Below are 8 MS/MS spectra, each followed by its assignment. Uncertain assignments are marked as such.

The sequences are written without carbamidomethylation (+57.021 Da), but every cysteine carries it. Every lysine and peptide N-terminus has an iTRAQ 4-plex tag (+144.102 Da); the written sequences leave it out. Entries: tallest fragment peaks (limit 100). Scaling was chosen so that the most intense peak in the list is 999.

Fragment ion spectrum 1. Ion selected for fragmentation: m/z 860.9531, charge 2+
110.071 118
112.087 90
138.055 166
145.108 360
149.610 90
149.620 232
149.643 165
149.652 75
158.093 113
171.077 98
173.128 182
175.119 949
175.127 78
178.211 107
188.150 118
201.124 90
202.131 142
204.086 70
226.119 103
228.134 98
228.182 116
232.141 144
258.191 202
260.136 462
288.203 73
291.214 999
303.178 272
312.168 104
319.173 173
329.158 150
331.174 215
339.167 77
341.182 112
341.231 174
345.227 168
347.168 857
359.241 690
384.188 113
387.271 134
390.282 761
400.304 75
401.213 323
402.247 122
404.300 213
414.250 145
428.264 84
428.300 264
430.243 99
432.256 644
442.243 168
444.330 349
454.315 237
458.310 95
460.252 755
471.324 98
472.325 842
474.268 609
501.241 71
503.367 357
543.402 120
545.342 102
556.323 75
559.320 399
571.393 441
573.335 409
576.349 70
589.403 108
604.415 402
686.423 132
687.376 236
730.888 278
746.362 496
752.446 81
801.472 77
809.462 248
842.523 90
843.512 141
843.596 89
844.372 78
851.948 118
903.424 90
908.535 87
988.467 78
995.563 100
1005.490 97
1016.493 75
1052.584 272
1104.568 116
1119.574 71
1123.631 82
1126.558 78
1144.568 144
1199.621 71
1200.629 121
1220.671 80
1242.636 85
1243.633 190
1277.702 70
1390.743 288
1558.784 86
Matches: {"GEP[Oxidation]GPAGSVGPVGAVGPR": "strong"}
Peak labels:
ion	m/z
y1	175.119
y4	428.264
y6	556.323
y8	752.446
y9	809.462
y10	908.535
y11	995.563
y12	1052.584
y13	1123.631
y14	1220.671
y15	1277.702
y16	1390.743
b1	202.131
b2	331.174
b4	501.241
y1-NH3	158.093
y3-NH3	312.168
y16-NH3++	687.376
a2	303.178
prec-H2O++	851.948
R-NH3 immonium	112.087
tag ion	145.108

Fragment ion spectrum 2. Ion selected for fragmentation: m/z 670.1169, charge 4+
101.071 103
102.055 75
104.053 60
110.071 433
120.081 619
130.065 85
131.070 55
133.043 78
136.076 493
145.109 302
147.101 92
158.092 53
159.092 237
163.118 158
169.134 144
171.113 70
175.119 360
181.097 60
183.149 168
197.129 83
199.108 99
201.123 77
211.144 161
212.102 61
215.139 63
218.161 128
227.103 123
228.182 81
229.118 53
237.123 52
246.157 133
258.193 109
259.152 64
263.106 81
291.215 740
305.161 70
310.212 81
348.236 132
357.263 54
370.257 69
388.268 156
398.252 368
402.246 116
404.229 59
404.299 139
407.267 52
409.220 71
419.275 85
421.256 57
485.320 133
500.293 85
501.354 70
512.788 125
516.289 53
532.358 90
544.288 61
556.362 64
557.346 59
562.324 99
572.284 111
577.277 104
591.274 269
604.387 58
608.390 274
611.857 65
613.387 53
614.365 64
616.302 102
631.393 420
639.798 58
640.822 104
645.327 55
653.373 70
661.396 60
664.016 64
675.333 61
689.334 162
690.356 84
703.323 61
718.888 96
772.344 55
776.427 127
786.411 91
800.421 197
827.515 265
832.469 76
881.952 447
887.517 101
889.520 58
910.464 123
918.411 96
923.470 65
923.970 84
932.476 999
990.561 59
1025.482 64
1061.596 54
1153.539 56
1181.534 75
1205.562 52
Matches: {"GPVPIPTVSGQQYFATIDELQK at M+1": "strong"}
Peak labels:
ion	m/z
y1	291.215
y2	419.275
y3	532.358
y4	661.396
y5	776.427
y6	889.520
y7	990.561
y8	1061.596
b3	398.252
b5	608.390
y2-NH3	402.246
a3	370.257
internal-VPI	310.212
internal-PVPI	407.267
Q immonium	101.071
E immonium	102.055
F immonium	120.081
Y immonium	136.076
tag ion	145.109

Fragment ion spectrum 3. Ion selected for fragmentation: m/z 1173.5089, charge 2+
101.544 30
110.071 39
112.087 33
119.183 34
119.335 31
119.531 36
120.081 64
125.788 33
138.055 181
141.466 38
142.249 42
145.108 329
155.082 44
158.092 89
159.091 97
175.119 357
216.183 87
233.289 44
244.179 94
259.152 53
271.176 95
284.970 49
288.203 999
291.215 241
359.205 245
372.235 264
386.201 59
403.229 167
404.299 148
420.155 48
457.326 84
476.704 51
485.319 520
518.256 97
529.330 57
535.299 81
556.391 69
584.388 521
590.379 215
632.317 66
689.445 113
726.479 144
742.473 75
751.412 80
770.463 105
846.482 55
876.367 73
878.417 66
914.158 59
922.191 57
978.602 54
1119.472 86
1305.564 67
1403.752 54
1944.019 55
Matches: {"VN[Deamidated]GFSNNYWGWGGEDDDLR": "strong"}
Peak labels:
ion	m/z
y1	175.119
y2	288.203
y3	403.229
y4	518.256
y8	876.367
y10	1119.472
y11	1305.564
b1	244.179
b2	359.205
b7	878.417
y1-NH3	158.092
y2-NH3	271.176
y3-NH3	386.201
b5-H2O	632.317
a1	216.183
R-NH3 immonium	112.087
F immonium	120.081
W immonium	159.091
tag ion	145.108

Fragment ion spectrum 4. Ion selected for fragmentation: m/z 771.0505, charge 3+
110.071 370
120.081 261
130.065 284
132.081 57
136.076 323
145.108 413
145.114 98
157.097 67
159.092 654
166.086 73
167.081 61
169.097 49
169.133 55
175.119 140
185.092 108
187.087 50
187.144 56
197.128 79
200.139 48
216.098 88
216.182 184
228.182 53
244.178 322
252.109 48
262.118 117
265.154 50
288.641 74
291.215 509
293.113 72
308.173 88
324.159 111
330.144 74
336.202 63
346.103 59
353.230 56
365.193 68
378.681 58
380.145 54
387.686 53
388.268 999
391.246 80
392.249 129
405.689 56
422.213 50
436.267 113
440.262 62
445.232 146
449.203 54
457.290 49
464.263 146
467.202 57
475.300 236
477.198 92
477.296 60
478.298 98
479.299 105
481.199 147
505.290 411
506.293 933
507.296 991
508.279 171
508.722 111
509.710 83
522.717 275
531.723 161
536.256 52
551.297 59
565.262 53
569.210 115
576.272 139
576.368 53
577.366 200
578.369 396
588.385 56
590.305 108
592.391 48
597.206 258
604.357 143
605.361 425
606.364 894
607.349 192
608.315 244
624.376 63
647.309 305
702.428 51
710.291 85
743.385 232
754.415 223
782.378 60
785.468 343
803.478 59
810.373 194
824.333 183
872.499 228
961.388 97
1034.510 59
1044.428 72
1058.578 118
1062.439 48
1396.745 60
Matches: {"YHMAYLSDGAWSPVRPAVF": "strong"}
Peak labels:
ion	m/z
y1	166.086
y2	265.154
y7	785.468
y8	872.499
y9	1058.578
b1	308.173
b2	445.232
b3	576.272
b3++	288.641
b4	647.309
b4++	324.159
b5	810.373
b5++	405.689
a5	782.378
internal-PVR	353.230
internal-SPVR	440.262
H immonium	110.071
F immonium	120.081
Y immonium	136.076
W immonium	159.092
tag ion	145.108

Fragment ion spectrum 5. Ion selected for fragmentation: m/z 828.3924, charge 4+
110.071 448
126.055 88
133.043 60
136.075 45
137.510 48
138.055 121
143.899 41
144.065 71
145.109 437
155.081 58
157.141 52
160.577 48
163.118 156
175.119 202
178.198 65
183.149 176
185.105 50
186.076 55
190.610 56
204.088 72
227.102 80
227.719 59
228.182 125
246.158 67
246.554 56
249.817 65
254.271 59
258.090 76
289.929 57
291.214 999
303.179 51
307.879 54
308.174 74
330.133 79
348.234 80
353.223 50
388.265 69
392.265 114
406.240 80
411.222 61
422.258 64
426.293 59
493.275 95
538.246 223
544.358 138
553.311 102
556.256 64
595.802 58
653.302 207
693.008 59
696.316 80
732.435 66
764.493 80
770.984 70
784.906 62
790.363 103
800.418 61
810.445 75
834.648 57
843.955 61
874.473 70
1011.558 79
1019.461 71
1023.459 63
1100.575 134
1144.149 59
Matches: {"YSLCAKPCPETCHPISTTQHCSDK at M+1": "strong"}
Peak labels:
ion	m/z
y1	291.214
y2	406.240
y3	493.275
y4	653.302
y5	790.363
y7	1019.461
b1	308.174
b6	1011.558
H immonium	110.071
C(cam) immonium	133.043
Y immonium	136.075
tag ion	145.109

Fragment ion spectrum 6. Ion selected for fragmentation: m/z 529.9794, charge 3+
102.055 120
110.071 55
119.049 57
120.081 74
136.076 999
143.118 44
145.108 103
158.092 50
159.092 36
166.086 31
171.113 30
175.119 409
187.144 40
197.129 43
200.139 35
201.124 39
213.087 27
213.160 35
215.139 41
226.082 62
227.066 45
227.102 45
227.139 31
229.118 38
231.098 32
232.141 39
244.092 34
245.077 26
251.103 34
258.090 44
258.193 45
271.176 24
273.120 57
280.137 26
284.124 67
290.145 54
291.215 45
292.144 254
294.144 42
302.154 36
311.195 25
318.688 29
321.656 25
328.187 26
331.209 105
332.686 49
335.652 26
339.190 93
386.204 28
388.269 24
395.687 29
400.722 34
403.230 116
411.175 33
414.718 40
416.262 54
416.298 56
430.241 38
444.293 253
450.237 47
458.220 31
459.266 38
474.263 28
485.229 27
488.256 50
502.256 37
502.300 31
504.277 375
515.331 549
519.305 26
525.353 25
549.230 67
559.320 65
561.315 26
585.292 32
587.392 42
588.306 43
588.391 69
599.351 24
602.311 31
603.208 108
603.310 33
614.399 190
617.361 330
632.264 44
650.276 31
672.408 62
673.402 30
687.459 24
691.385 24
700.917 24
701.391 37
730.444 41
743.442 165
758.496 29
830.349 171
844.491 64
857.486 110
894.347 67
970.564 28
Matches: {"SVLAVENLLTLDR at M+1": "very strong"}
Peak labels:
ion	m/z
y1	175.119
y2	290.145
y3	403.230
y4	504.277
y5	617.361
y6	730.444
y7	844.491
b1	232.141
b2	331.209
b3	444.293
b4	515.331
b5	614.399
b6	743.442
b7	857.486
b8	970.564
y1-NH3	158.092
y2-NH3	273.120
y3-NH3	386.204
y5-H2O	599.351
a3	416.298
E immonium	102.055
tag ion	145.108

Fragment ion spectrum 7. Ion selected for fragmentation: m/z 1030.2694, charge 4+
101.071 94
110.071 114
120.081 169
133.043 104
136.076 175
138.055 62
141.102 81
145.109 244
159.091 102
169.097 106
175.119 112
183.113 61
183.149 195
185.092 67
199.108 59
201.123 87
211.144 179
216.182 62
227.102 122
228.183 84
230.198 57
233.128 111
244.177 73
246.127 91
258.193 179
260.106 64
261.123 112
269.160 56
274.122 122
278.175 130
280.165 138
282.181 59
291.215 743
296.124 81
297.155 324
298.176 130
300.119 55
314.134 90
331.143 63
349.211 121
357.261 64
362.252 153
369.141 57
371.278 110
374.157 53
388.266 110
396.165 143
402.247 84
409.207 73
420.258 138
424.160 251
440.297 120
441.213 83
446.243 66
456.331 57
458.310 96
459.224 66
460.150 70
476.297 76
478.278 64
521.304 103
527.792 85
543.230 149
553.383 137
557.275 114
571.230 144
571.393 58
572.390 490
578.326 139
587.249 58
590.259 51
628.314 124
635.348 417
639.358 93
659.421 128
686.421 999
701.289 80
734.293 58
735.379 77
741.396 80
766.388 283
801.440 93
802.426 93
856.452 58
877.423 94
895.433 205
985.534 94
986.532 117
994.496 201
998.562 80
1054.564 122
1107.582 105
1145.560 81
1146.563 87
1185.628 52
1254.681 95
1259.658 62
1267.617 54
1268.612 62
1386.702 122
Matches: {"IISLDPSDCLQPLSMQALPAQPESLCIVEMGGTEK at M+2": "moderate", "IISLDPSDCLQPLSMQ[Deamidated]ALPAQPESLCIVEMGGTEK at M+1": "very weak", "IISLDPSDCLQPLSMQALPAQ[Deamidated]PESLCIVEMGGTEK at M+1": "very weak"}
Peak labels for the leading candidate:
ion	m/z
y1	291.215
y2	420.258
y3	521.304
y4	578.326
y5	635.348
y6	766.388
y7	895.433
y8	994.496
y9	1107.582
y10	1267.617
b1	258.193
b2	371.278
b3	458.310
b4	571.393
b5	686.421
b8	985.534
b9	1145.560
b11	1386.702
y2-H2O	402.247
y7-H2O	877.423
b3-H2O	440.297
b4-H2O	553.383
a1	230.198
internal-PLS-H2O	280.165
internal-ALP	282.181
internal-PES-H2O	296.124
internal-PAQ	297.155
internal-PLS	298.176
internal-DPS	300.119
internal-PES	314.134
internal-MQA	331.143
internal-PSDC	460.150
internal-PLSMQ	557.275
internal-PESLC	587.249
internal-PLSMQA	628.314
internal-PSDCLQ	701.289
Q immonium	101.071
C(cam) immonium	133.043
tag ion	145.109
b8 isotope	986.532
b9 isotope	1146.563
y10 isotope	1268.612

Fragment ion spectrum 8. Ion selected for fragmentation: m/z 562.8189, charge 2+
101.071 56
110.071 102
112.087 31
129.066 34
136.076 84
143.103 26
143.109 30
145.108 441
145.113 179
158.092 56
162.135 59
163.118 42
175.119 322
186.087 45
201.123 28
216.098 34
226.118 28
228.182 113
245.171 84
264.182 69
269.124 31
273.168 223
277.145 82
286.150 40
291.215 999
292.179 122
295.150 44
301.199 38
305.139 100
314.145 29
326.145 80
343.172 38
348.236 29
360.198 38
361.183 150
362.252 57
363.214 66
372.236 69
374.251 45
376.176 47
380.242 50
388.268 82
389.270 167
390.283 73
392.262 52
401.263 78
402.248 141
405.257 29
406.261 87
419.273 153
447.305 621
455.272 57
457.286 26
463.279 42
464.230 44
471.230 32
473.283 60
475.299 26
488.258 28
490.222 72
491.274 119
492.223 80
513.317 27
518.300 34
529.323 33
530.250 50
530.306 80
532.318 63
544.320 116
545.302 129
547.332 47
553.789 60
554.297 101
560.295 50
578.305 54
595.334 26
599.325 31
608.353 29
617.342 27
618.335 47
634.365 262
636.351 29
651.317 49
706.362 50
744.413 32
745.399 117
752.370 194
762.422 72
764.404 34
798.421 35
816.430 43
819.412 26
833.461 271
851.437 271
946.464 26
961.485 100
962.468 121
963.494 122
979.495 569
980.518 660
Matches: {"FAQSQQK": "very strong"}
Peak labels:
ion	m/z
y1	291.215
y2	419.273
y3	547.332
y4	634.365
y5	762.422
y6	833.461
b1	292.179
b2	363.214
b3	491.274
b4	578.305
b5	706.362
y2-H2O	401.263
y2-NH3	402.248
y3-H2O	529.323
y3-NH3	530.306
y4-NH3	617.342
y5-H2O	744.413
y5-NH3	745.399
y6-NH3	816.430
b4-H2O	560.295
a1	264.182
a3	463.279
Q immonium	101.071
tag ion	145.108

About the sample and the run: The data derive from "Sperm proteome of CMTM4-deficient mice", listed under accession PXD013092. The material is from Mus musculus. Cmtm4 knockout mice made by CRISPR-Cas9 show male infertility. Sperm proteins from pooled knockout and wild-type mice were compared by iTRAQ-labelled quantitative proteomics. Sample conditions: material: sperm; itraq mix: Cmtm4 knockout and wild type. Peptides were produced with trypsin as the protease. Instrument used: Q Exactive.